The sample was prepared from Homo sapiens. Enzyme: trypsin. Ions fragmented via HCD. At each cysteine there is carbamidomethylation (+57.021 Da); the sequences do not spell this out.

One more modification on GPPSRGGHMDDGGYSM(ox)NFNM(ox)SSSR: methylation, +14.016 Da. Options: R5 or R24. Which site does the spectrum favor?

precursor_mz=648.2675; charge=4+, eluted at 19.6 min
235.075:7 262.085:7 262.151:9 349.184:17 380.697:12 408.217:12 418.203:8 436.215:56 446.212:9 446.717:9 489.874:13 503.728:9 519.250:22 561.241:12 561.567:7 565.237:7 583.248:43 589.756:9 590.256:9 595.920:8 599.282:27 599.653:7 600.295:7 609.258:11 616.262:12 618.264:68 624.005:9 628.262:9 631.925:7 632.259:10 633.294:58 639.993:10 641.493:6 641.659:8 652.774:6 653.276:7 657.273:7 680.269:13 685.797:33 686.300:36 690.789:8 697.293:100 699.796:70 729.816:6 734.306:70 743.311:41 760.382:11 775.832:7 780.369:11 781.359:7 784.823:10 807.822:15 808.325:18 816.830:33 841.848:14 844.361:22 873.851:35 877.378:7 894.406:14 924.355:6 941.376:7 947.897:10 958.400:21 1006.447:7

The modification must be on R5, not on R24, to fit b13++ at 618.264, y6+ at 697.293 and b14++ at 699.796. The position is R5, as in GPPSR(me)GGHMDDGGYSM(ox)NFNM(ox)SSSR.

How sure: 0.99
Identified fragments: 235.075: int SM(ox) | 262.085: int M(ox)N | 262.151: y2+ | 349.184: y3+ | 380.697: b8++ | 418.203: y4-H2O+ | 436.215: y4+ | 446.212: b9++ | 446.717: b9++ isotope | 503.728: b10++ | 519.250: y5-CH4SO+ | 561.241: b11++ | 565.237: y5-H2O+ | 583.248: y5+ | 589.756: b12++ | 590.256: b12++ isotope | 609.258: b13-H2O++ | 618.264: b13++ | 631.925: b18+++ | 632.259: b18+++ isotope | 633.294: y6-CH4SO+ | 680.269: y6-NH3+ | 690.789: b14-H2O++ | 697.293: y6+ | 699.796: b14++ | 734.306: b15-H2O++ | 743.311: b15++ | 760.382: b8+ | 807.822: b16-H2O++ | 808.325: b16-NH3++ | 816.830: b16++ | 844.361: y7+ | 873.851: b17++ | 894.406: y8-CH4SO+ | 941.376: y8-NH3+ | 958.400: y8+ | 1006.447: b10+